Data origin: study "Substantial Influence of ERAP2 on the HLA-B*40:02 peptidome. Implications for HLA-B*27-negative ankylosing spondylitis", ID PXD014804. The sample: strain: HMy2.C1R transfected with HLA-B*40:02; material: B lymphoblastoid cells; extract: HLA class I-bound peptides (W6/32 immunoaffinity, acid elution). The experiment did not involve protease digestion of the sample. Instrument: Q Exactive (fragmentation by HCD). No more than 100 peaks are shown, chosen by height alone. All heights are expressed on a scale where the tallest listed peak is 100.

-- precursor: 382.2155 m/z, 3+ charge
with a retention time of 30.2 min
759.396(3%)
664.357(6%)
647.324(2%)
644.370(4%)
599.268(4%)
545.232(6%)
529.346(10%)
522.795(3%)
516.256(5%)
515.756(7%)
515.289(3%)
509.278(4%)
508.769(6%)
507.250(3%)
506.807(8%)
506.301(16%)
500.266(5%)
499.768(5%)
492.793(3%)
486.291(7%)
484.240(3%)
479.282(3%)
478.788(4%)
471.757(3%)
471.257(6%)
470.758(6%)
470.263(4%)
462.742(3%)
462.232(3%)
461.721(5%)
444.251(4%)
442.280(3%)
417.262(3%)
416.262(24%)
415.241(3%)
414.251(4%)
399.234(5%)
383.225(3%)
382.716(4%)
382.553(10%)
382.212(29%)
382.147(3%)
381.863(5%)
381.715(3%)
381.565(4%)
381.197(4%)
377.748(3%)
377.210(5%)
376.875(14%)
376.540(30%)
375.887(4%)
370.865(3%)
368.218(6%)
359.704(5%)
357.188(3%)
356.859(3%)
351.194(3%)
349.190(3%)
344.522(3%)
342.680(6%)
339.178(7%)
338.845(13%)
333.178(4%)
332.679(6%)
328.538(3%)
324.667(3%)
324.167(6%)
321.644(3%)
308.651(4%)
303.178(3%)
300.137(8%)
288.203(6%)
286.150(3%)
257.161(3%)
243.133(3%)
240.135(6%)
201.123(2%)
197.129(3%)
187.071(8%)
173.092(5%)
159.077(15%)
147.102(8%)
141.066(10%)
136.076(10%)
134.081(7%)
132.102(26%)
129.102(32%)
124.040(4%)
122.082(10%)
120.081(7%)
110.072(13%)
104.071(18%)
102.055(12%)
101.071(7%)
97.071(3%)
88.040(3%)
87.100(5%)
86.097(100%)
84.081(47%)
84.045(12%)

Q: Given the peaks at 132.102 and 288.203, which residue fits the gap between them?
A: The interval measures 156.101 and matches arginine (R), residue mass 156.101.

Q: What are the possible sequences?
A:
#1 KEKDDLQRL	very high

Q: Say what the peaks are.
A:
86.097,immonium L/I
84.081,immonium K-NH3
376.540,precursor-NH3(3+)
132.102,y1
416.262,y3
376.875,precursor-NH3(3+) iso1
102.055,immonium E
84.045,immonium E-H2O
529.346,y4
300.137,b5-NH3(2+)
101.071,immonium Q
240.135,b2-H2O
508.769,y8(2+)
288.203,y2
377.210,precursor-NH3(3+) iso2
500.266,y8-H2O(2+) iso1
399.234,y3-NH3
499.768,y8-H2O(2+)
87.100,immonium L/I iso1
644.370,y5
308.651,b5(2+)
444.251,y7(2+)
599.268,b5-NH3
759.396,y6
417.262,y3 iso1
88.040,immonium D
484.240,b4-NH3

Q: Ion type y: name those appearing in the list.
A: y1, y2, y3, y4, y5, y6, y7 and y8.

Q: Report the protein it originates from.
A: Centromere-associated protein E (CENPE, Q02224), residues 1442 to 1450.

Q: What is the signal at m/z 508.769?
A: m/z 508.769 is assigned as y8(2+), that is, the last 8 residues (EKDDLQRL), charge 2+.

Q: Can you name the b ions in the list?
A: b5.